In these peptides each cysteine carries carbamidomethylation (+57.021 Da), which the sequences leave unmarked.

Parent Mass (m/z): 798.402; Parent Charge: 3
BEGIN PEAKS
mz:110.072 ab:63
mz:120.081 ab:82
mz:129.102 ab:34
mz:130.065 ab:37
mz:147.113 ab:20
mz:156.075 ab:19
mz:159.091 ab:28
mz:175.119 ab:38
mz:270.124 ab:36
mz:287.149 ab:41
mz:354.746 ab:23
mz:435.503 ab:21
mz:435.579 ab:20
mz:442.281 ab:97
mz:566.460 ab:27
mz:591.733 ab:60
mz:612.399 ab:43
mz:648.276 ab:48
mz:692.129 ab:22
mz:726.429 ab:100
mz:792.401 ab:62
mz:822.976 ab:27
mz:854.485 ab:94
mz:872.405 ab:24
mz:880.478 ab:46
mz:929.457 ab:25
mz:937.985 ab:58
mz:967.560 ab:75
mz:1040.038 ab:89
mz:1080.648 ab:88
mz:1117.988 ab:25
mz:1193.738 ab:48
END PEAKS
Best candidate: QWGFDDEANHLLLQNGLPAVR
Certainty: very high
Not ruled out: nothing close
Mods: none; Formula: C107H161N31O32; Calculated mass: 2392.1924 Da; Backbone bonds with an ion: 11 of 20; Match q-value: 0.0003; Organism: Mus musculus; Observed mass: 2392.184 Da; Cleavage: one end was not made by the enzyme
Annotation:
* 726.429 = y7
* 442.281 = y4
* 854.485 = y8
* 1040.038 = y19++
* 1080.648 = y10
* 120.081 = imm F
* 967.560 = y9
* 110.072 = imm H
* 792.401 = prec-H2O+++
* 591.733 = b10-H2O++
* 937.985 = y17++
* 648.276 = b11-H2O++
* 1193.738 = y11
* 880.478 = y16++
* 287.149 = a2
* 175.119 = y1
* 159.091 = imm W
* 822.976 = y15++

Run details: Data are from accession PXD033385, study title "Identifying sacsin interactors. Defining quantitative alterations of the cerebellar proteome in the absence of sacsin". Organisms in this study: Homo sapiens and Mus musculus. Recorded for this sample: strain: C57BL/6; material: cerebellum; genotype: Sacs knockout; extract: whole tissue lysate (8 M urea); method: Orbitrap Exploris 480. enzyme=trypsin. The data were collected using HCD fragmentation.